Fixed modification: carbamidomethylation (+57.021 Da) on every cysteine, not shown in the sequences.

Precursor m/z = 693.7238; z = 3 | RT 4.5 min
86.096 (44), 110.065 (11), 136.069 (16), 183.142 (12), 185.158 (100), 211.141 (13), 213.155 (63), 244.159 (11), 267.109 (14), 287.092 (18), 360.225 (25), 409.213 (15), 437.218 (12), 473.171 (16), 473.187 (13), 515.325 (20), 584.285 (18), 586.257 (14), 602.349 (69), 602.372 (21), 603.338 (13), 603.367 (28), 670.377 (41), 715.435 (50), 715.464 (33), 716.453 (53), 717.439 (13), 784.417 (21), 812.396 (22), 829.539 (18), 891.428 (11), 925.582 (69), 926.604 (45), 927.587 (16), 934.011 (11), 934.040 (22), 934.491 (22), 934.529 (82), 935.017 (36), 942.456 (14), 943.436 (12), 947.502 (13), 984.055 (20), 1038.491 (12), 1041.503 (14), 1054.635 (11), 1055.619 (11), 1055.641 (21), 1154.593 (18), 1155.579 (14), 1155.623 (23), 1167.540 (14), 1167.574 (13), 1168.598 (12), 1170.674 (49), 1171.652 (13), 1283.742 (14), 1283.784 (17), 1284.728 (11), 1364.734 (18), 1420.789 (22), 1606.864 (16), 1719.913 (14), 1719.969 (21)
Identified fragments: none
Peptide: none found

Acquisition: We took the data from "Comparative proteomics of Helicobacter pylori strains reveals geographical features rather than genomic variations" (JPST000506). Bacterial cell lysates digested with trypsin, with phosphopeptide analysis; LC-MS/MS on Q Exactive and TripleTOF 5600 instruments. Experimental condition: organism: Helicobacter pylori. The proteins were cleaved with trypsin.